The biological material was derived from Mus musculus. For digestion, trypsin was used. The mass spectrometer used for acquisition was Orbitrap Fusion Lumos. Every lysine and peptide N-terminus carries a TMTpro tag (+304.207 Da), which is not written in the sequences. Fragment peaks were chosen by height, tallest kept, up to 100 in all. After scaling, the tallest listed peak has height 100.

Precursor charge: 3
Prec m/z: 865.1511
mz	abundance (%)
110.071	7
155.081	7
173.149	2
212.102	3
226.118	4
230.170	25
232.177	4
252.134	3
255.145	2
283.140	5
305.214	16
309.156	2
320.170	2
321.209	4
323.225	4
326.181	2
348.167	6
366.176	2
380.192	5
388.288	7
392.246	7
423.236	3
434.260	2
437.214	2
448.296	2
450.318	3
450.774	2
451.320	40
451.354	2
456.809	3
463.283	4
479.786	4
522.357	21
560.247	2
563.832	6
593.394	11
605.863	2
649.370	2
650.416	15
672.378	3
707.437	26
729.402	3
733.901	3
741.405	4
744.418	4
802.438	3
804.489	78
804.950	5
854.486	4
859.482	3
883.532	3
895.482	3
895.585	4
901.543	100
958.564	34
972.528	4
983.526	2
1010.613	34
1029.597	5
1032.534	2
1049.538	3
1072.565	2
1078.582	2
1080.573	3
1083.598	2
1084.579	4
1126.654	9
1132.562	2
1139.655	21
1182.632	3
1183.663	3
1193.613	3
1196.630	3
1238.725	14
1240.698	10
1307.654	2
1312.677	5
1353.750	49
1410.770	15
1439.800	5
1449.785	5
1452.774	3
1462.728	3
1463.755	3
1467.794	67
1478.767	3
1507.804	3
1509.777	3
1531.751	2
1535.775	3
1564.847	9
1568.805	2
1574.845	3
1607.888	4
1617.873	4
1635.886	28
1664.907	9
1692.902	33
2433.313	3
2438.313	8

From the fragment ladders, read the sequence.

The precursor sits at m/z 865.1511 with charge 3+, so the neutral mass is 2592.431 Da.

y ions read from the C-terminal end; the starting point is water plus a proton (19.018):
y1 451.320: +432.302 = K(+304.21)
y2 522.357: +71.037 = A
y3 593.394: +71.037 = A
y4 650.416: +57.022 = G
y5 707.437: +57.021 = G
y6 804.489: +97.052 = P
y7 901.543: +97.054 = P
y8 958.564: +57.021 = G
y9 1029.597: +71.033 = A
y10 1126.654: +97.057 = P
y? 1240.698: +114.044 = perhaps N, or G + G
From the final y ion to the whole peptide (MH+): 1352.74 = an open gap

The b ions, taken from the N-terminus, build up from a proton (1.007):
b1 392.246: +391.239 = S with the terminal +304.21
b2 463.283: +71.037 = A
b3 895.585: +432.302 = K(+304.21)
b4 1010.613: +115.028 = D
b5 1139.655: +129.042 = E
b6 1238.725: +99.070 = V
b7 1353.750: +115.025 = D
b8 1410.770: +57.020 = G
b9 1467.794: +57.024 = G
b10 1564.847: +97.053 = P
b11 1635.886: +71.039 = A
b12 1692.902: +57.016 = G

The peptide in the match is SAKDEVDGGPAGPPGGAAK, at 2592.433 Da by calculation.

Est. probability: 0.99
Annotated peaks: 155.081 GP internal, 212.102 GGP internal, 226.118 GPA internal, 252.134 GPP internal, 283.140 GGPA internal, 305.214 tag ion, 309.156 GPPG internal, 380.192 PPGGA internal, 392.246 b(1), 448.296 b(3)++, 451.320 y(1), 463.283 b(2), 479.786 y(8)++, 522.357 y(2), 563.832 y(10)++, 593.394 y(3), 650.416 y(4), 707.437 y(5), 804.489 y(6), 859.482 parent-NH3+++, 895.482 b(13)++, 895.585 b(3), 901.543 y(7), 958.564 y(8), 972.528 b(15)++, 1010.613 b(4), 1029.597 y(9), 1126.654 y(10), 1139.655 b(5), 1238.725 b(6), 1240.698 y(12), 1353.750 b(7), 1410.770 b(8), 1439.800 a(9), 1449.785 b(9)-H2O, 1467.794 b(9), 1564.847 b(10), 1607.888 a(11), 1617.873 b(11)-H2O, 1635.886 b(11), 1664.907 a(12), 1692.902 b(12)